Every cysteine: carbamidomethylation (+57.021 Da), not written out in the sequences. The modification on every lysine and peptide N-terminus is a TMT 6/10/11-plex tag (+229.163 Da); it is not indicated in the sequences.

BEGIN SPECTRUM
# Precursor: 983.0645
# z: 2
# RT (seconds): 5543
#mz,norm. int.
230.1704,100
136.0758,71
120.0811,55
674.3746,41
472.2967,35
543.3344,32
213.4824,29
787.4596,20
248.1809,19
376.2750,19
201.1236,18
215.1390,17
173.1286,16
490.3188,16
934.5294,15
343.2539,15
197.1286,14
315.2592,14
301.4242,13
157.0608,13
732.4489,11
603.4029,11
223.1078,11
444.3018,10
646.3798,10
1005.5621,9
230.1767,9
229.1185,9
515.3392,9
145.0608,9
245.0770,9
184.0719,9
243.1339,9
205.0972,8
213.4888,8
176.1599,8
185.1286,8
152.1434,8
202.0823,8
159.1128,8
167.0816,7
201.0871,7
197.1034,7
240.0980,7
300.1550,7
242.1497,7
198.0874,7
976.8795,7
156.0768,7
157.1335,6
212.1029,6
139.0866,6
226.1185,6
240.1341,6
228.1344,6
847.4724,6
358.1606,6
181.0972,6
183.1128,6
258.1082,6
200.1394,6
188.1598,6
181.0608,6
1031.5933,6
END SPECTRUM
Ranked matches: {"LEAMLFAIDEINK": 0.99}
Chemical formula: C84[13C]8H151N17[15N]2O25S; Calculated mass: 1964.1058 Da; Bonds covered: 12 of 12; Protein match: Metabotropic glutamate receptor 3 (Grm3, Q9QYS2); Neutral mass: 1964.114 Da; Stretches of unproven order: none
What each peak is: 230.1704 = intact tag; 120.0811 = imm. F; 674.3746 = b4+; 472.2967 = b2+; 543.3344 = b3+; 787.4596 = b5+; 376.2750 = y1+; 490.3188 = y2+; 934.5294 = b6+; 343.2539 = b1+; 315.2592 = a1+; 732.4489 = y4+; 603.4029 = y3+; 444.3018 = a2+; 646.3798 = y9++; 1005.5621 = b7+; 515.3392 = a3+; 300.1550 = AID internal; 847.4724 = y5+; 358.1606 = IDE internal; 1031.5933 = y7+

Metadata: The sample material stems from Mus musculus. The sample: run type: fraction series; material: hippocampus; time: 12 months of age; extract: RIPA-insoluble fraction (8 M urea, 2% SDS); tmt mix: wild type and N40K transgenic; fraction: 25. Digested with trypsin. Spectra from Q Exactive HF, fragmentation method HCD.